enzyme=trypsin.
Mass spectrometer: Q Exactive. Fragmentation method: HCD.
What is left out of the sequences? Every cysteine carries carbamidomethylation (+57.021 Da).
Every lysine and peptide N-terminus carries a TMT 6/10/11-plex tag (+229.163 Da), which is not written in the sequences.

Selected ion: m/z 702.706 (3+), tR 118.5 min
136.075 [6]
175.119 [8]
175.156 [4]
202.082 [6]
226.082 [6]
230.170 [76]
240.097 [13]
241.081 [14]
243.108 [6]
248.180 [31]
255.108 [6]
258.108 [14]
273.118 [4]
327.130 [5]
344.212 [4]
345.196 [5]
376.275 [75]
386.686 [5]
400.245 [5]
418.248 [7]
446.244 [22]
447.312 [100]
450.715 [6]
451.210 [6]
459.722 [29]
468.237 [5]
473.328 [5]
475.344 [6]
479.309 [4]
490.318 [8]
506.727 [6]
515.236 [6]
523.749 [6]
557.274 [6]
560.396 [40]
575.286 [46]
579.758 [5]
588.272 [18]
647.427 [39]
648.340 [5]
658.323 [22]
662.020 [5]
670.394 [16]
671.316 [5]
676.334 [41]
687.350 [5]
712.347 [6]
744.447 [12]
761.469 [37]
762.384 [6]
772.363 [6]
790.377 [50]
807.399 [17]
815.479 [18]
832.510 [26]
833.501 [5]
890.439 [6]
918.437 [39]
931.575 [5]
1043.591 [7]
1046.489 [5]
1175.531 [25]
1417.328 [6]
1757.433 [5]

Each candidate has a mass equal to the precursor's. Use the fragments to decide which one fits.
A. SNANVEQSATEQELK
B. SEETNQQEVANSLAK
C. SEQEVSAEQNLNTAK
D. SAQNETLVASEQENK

B; SEETNQQEVANSLAK.

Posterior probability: 99%
What each peak is: 376.28 y1 +K | 447.31 y2 +A | 560.40 y3 +L | 647.43 y4 +S | 761.47 y5 +N | 832.51 y6 +A | 931.58 y7 +V | 446.24 b2 +SE | 575.29 b3 +E | 676.33 b4 +T | 790.38 b5 +N | 918.44 b6 +Q | 1046.49 b7 +Q | 1175.53 b8 +E | 744.45 y5-NH3 | 815.48 y6-NH3 | 1043.59 y8-NH3 | 557.27 b3-H2O | 658.32 b4-H2O | 772.36 b5-H2O | 418.25 a2 | 648.34 a4 | 762.38 a5 | 890.44 a6 | 202.08 internal-NS | 240.10 internal-QE-H2O | 243.11 internal-NQ | 255.11 internal-ANS-H2O | 258.11 internal-QE | 273.12 internal-ANS | 230.17 whole tag